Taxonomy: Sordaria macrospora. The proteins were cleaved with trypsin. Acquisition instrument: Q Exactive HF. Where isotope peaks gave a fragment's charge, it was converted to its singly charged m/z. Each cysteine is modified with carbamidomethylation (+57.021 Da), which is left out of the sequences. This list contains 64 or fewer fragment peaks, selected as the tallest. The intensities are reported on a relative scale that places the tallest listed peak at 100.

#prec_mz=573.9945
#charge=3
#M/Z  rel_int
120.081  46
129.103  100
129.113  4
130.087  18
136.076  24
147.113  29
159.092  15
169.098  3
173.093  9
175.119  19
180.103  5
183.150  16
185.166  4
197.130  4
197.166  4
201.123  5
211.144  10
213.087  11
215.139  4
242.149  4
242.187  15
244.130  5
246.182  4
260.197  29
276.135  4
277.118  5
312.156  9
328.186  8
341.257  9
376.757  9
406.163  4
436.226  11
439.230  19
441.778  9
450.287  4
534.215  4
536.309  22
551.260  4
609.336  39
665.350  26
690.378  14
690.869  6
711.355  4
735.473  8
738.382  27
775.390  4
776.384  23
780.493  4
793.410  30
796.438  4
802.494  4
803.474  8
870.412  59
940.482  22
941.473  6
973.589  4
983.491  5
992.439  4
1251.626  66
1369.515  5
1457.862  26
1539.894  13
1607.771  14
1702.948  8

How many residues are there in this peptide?
A total of 14 residues.

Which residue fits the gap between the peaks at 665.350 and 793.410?
The spacing comes out at 128.060. That corresponds to glutamine (Q), residue mass 128.059.

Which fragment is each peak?
y1 147.113
y2 260.197
y4 536.309
y5 665.350
y6 793.410
y7 940.482
y10 1251.626
y11++ 690.378
y13++ 796.438
b3 341.257
b7 780.493
y1-H2O 129.103
y1-NH3 130.087
y2-H2O 242.187
y6-H2O 775.390
y6-NH3 776.384
y12-NH3++ 738.382
b2-NH3 211.144
int(PD) 213.087
int(FQ) 276.135
int(EF) 277.118
int(PDV) 312.156
int(EFE) 406.163
immonium F 120.081

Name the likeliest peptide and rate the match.
KVLKPDVFQEFELK (99%)

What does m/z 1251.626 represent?
m/z: 1251.626 | Ion: y10 | Description: the last 10 residues (PDVFQEFELK), charge 1+

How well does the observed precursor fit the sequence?
We calculate m/z 573.9942, so the error is +0.6 ppm.

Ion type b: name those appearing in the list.
b3 and b7.

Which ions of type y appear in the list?
y1, y2, y4, y5, y6, y7, y10, y11 and y13.